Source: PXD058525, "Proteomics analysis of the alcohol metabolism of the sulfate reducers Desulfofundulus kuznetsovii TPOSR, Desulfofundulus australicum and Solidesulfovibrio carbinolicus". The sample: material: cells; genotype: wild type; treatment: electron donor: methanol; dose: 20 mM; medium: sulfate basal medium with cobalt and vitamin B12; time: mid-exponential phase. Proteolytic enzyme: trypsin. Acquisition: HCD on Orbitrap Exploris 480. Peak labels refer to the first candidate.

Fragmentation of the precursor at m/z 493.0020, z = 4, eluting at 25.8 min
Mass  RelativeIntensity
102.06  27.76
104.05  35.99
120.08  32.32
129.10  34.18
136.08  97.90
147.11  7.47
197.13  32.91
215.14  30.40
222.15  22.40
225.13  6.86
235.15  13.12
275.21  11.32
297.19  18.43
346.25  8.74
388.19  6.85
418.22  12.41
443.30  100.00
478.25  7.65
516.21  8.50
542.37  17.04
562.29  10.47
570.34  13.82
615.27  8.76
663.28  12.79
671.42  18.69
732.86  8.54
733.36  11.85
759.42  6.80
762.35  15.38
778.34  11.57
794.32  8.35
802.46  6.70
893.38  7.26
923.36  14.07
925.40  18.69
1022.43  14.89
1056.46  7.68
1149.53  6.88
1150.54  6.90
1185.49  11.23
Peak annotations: y4 (443.30), Imm-Y (136.08), Imm-M (104.05), y1-H2O (129.10), int. VP (197.13), Imm-F (120.08), a2 (215.14), a1 (102.06), y4(2+) (222.15), y6 (671.42), int. PAK (297.19), y5 (542.37), y12(2+) isotope (733.36), y2 (275.21), y3 (346.25), y12(2+) (732.86), int. ERDD (516.21), y1 (147.11), b9-H2O isotope (1150.54), b9-H2O (1149.53), b2-H2O (225.13), b3-H2O (388.19), y7 (802.46)
Hits: {"ELYVERDDFMEVPAKK": 0.99}
Formula: C88H137N21O28S | Calculated monoisotopic mass: 1967.9663 Da | Mass error: +6.4 ppm | Explained intensity: 74% | Order not fixed by the main ion series: E1-V4, E5-F9